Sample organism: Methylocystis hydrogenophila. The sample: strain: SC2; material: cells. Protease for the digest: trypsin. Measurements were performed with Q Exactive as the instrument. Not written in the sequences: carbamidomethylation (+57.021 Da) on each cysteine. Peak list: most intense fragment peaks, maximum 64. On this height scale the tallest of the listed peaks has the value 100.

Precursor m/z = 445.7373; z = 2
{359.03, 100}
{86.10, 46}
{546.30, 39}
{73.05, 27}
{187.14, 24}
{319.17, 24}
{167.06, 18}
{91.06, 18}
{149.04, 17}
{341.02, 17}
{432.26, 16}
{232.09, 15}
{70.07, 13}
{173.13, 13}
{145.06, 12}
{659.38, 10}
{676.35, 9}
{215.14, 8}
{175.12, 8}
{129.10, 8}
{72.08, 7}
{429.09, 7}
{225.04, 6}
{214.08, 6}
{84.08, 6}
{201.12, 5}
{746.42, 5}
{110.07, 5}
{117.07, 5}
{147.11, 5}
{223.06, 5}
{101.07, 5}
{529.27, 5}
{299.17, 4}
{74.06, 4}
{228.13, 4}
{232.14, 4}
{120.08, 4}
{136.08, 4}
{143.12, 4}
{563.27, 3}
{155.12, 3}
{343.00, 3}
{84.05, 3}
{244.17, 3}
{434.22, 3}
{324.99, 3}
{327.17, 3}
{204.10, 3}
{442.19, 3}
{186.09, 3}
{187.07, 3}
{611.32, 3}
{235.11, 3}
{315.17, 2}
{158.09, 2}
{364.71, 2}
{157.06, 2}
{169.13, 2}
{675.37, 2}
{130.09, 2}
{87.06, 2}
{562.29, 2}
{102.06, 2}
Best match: SGSLNISGR (very strong)
Formula: C35H63N13O14
Bonds covered: 7 of 8
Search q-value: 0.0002
Neutral mass: 889.460 Da
Residues the ladder does not order: S1-G2
Marked peaks:
86.10: imm(L/I)
87.06: imm(N)
117.07: a2
145.06: b2
158.09: y1-NH3
175.12: y1
204.10: a3
214.08: b3-H2O
232.09: b3
232.14: y2
315.17: int SLN
319.17: y3
327.17: b4-H2O
364.71: y7-H2O++
432.26: y4
442.19: b5-NH3
529.27: y5-NH3
546.30: y5
659.38: y6
746.42: y7